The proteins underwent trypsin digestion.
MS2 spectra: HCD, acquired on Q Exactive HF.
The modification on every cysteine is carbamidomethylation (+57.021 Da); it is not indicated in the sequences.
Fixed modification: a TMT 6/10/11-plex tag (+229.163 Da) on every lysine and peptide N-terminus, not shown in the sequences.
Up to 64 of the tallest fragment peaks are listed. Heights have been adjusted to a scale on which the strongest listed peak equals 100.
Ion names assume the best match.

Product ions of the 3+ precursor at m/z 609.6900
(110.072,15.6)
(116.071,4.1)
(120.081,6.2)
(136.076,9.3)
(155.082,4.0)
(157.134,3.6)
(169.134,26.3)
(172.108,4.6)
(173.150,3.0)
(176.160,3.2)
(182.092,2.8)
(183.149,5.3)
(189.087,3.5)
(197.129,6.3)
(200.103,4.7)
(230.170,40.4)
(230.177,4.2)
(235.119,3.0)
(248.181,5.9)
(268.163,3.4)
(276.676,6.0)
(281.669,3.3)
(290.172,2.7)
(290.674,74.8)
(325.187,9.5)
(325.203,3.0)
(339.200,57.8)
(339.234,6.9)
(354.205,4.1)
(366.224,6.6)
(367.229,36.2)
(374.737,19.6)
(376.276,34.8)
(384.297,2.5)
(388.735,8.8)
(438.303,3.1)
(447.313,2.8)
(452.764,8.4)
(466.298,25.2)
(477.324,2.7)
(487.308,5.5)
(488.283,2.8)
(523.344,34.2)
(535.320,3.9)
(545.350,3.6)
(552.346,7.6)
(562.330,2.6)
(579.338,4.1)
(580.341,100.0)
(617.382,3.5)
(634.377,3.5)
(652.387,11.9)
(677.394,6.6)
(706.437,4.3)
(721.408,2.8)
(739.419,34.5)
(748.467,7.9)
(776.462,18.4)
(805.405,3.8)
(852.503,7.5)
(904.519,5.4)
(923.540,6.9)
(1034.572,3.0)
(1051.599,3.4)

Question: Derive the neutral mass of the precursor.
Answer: Applying (m/z − 1.00728) × 3 yields 1826.048 Da.

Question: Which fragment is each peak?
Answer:
- y1, 376.276
- y2, 523.344
- y3, 652.387
- y4, 739.419
- y5, 852.503
- y6, 923.540
- y7, 1051.599
- b1, 367.229
- b2, 466.298
- b3, 580.341
- b3²⁺, 290.674
- b4, 677.394
- b4²⁺, 339.200
- b5, 776.462
- b5²⁺, 388.735
- b6, 904.519
- b6²⁺, 452.764
- b7²⁺, 488.283
- y3-H2O, 634.377
- y4-H2O, 721.408
- y7-NH3, 1034.572
- b3-H2O, 562.330
- b3-H2O²⁺, 281.669
- b9-H2O²⁺, 579.338
- a1, 339.234
- a2, 438.303
- a3, 552.346
- a5, 748.467
- internal-PV-CO, 169.134
- internal-QA-CO, 172.108
- internal-PV, 197.129
- internal-QA, 200.103
- internal-PVQ, 325.187
- immonium H, 110.072
- immonium F, 120.081
- intact tag, 230.170

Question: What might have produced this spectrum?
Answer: HVNPVQALSEFK
Match probability: 99%

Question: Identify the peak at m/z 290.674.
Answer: The signal at m/z 290.674 is annotated b3²⁺: the first 3 residues (HVN), charge 2+.